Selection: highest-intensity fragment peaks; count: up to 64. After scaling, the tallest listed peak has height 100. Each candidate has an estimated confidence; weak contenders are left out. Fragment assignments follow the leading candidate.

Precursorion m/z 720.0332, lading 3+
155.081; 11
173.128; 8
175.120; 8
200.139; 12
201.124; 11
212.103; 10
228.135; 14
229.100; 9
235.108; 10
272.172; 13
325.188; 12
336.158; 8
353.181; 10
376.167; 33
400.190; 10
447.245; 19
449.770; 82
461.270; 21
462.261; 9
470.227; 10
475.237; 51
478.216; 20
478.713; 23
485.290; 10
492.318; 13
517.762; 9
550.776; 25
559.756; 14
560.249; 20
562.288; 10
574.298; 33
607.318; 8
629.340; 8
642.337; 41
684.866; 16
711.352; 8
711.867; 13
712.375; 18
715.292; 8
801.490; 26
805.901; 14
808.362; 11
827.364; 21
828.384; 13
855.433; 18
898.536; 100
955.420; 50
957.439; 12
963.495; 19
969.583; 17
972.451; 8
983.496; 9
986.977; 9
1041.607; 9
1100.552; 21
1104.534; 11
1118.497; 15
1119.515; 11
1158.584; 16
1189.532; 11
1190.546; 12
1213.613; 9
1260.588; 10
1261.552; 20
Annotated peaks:
212.103,internal PGG
228.135,internal GGL
325.188,internal PGGL
449.770,y10^2
461.270,y5
478.216,b8^2
485.290,y11^2
559.756,b9^2
801.490,y9
827.364,b7
898.536,y10
955.420,b8
969.583,y11
1118.497,b9
1189.532,b10
1190.546,b10 13C
1260.588,b11
Rank 1: FAEHNDLQYAAPGGLIGVGTK
Confidence: 90%
Lower-ranked matches: none
Chemical formula: C97H148N26O30
Theoretical neutral mass: 2157.0855 Da
Error: -3.6 ppm
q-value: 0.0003
Protein: protein-synthesizing GTPase (Eif2s3, G3HQ45)
Species: Cricetulus griseus
Precursor neutral mass: 2157.078 Da
Termini: one end was not made by the enzyme

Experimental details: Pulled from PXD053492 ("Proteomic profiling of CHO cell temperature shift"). The material is from Cricetulus griseus. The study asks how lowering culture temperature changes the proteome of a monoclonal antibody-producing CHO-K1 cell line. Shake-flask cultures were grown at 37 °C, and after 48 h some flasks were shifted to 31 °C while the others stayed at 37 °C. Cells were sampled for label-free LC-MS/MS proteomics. Recorded for this sample: strain: CHO-K1 (monoclonal antibody producing); material: cells; medium: SFM-II; treatment: temperature shift to 31 °C. Digestion was done with trypsin. Which instrument and fragmentation? Orbitrap Eclipse and HCD.